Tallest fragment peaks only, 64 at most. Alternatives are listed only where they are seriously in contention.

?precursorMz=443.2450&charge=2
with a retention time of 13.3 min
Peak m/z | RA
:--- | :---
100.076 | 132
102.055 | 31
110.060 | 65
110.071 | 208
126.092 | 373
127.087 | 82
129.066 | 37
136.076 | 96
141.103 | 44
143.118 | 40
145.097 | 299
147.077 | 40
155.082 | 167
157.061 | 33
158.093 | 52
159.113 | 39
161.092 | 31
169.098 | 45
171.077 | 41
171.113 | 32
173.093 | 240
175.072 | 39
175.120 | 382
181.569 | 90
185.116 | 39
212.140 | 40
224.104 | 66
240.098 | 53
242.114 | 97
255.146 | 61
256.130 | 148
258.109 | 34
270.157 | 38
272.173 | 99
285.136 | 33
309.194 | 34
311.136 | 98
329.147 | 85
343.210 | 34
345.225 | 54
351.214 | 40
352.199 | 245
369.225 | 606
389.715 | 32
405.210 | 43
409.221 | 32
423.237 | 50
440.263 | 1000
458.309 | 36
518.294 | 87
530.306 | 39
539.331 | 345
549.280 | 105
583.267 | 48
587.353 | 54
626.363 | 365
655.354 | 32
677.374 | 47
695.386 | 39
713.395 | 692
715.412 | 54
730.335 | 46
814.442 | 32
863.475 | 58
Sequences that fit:
1) ATSSVAPPR | 0.99
Modifications: none | Chemical formula: C37H64N12O13 | Calculated mass: 884.4716 Da | Precursor mass error: +4.4 ppm | Intensity explained: 66% | Source protein: COPII coat assembly protein SEC16 (SEC16, P48415) | Location: 967-975
Fragment annotation:
ion	m/z
y1	175.120
y2	272.173
y3	369.225
y4	440.263
y5	539.331
y6	626.363
y7	713.395
y8	814.442
b2	173.093
y1-NH3	158.093
y2-NH3	255.146
y3-H2O	351.214
y3-NH3	352.199
y4-NH3	423.237
y7-H2O	695.386
b2-H2O	155.082
b3-H2O	242.114
b4-H2O	329.147
a2	145.097
internal-AP-CO	141.103
internal-VA-CO	143.118
internal-SS-CO	147.077
internal-SS-H2O	157.061
internal-AP	169.098
internal-VA	171.113
internal-SS	175.072

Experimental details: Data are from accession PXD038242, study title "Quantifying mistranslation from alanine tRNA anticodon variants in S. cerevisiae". Source species: Saccharomyces cerevisiae. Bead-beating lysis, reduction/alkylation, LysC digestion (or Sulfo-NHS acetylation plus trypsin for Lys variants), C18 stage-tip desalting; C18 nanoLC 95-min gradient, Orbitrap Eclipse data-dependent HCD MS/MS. Conditions of this sample: material: cells; medium: medium lacking leucine and uracil. Proteins were subjected to digestion with trypsin. Mass spectrometer Orbitrap Eclipse, fragmentation HCD.